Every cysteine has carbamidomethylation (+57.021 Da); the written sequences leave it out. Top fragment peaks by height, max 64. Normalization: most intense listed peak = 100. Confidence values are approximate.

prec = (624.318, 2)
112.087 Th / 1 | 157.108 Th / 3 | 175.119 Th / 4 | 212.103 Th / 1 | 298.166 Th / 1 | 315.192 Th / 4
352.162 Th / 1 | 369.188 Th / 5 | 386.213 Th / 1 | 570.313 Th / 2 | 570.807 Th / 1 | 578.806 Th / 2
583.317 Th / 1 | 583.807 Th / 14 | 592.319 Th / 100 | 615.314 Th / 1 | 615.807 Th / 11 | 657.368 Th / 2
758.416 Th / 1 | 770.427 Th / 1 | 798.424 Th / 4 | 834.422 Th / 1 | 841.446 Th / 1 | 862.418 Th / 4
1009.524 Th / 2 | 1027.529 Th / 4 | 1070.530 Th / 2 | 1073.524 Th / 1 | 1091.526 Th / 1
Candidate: RWM(ox)TSLAPNR
Match probability: 0.99
Other possibilities: none in contention
Monoisotopic mass: 1246.6241 Da
Intensity explained: 84%
Backbone bonds with an ion: 5 of 9
Order taken from the database: W2-M3, S5-A7, P8-N9
Ion assignments: 175.119 -> y1 +R, 386.213 -> y3 +PN, 657.368 -> y6 +SLA, 758.416 -> y7 +T, 1091.526 -> y9 +WM(ox), 862.418 -> b7, 1073.524 -> b9 +PN, 157.108 -> y1-18, 369.188 -> y3-17, 1027.529 -> y9-64, 798.424 -> b7-64, 1009.524 -> b9-64, 315.192 -> a2, 592.319 -> p-64^2, 615.314 -> p-18^2, 615.807 -> p-17^2, 112.087 -> immonium R-17

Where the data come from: Organism: Homo sapiens. The protease used was trypsin. The fragmentation method was HCD.